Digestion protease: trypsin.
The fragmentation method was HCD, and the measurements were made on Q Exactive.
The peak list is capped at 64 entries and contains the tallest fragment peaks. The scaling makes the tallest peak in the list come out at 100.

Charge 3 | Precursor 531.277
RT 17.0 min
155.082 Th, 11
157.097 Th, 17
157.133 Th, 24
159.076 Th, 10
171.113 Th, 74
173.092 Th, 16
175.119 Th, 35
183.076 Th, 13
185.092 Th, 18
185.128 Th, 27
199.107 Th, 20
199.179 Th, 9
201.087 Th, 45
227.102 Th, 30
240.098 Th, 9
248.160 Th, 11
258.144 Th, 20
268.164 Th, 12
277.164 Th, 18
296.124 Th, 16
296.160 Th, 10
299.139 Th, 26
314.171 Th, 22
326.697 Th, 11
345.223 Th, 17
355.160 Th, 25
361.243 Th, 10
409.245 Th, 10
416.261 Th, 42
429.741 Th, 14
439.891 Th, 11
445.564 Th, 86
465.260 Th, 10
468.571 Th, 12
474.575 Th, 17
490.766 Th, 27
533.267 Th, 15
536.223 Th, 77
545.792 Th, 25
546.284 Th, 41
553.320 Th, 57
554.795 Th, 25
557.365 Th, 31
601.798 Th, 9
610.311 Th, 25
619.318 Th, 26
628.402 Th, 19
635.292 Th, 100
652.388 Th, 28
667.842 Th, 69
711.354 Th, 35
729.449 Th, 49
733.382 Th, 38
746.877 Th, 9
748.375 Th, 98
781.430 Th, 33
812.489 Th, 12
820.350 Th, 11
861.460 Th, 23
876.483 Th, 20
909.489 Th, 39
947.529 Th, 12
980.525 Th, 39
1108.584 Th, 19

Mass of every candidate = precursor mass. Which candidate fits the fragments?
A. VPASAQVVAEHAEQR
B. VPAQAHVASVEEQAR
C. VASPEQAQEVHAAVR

VASPEQAQEVHAAVR, candidate C.

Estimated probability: 0.99
Fragment annotation:
SP-CO internal 157.097
AS internal 159.076
b2 171.113
y1 175.119
SP internal 185.092
PE-CO internal 199.107
PE internal 227.102
b3 258.144
y5++ 277.164
y6++ 326.697
y3 345.223
PEQ internal 355.160
y4 416.261
y12+++ 445.564
y13+++ 474.575
y9++ 490.766
y10-H2O++ 545.792
y10-NH3++ 546.284
y5 553.320
y10++ 554.795
y11-H2O++ 610.311
y11++ 619.318
y6 652.388
y12++ 667.842
y13++ 711.354
y14++ 746.877
y7 781.430
y8 909.489
y9 980.525
y10 1108.584
Probable second peptide in the scan: IAM(ox)TAPVITK, charge 2, m/z 530.81; its peaks: b2 185.128, y2 248.160, y3 361.243, y5 557.365, y6 628.402, y7 729.449, y8 876.483